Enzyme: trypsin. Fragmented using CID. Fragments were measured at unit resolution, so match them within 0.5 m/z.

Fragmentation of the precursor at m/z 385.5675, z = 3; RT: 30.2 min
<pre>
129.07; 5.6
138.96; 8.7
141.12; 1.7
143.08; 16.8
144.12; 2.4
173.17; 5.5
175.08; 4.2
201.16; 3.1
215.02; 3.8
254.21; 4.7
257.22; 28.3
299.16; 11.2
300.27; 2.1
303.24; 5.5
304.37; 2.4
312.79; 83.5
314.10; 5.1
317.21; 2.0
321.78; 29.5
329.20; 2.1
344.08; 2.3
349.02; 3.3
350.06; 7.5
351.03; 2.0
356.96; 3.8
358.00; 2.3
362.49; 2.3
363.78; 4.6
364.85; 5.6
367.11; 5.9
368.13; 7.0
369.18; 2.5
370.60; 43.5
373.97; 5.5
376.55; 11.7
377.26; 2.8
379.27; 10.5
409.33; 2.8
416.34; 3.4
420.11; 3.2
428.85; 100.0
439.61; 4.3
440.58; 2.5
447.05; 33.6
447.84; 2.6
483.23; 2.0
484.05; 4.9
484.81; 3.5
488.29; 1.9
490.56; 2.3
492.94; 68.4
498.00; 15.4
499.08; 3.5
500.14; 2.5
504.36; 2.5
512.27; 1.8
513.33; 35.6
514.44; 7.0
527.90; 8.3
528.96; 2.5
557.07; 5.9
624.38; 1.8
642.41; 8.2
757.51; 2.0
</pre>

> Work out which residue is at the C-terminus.
Residue: arginine (R).

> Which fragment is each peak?
175.08 is y1 +R | 642.41 is y5 | 513.33 is b4 | 257.22 is b4^2 | 129.07 is a1

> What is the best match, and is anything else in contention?
[+42.0106]-NENIKLLLR
Posterior probability: 0.85

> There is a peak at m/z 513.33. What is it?
That's b4 at m/z 513.33, in other words the first 4 residues (NENI), charge 1+.

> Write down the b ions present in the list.
b4.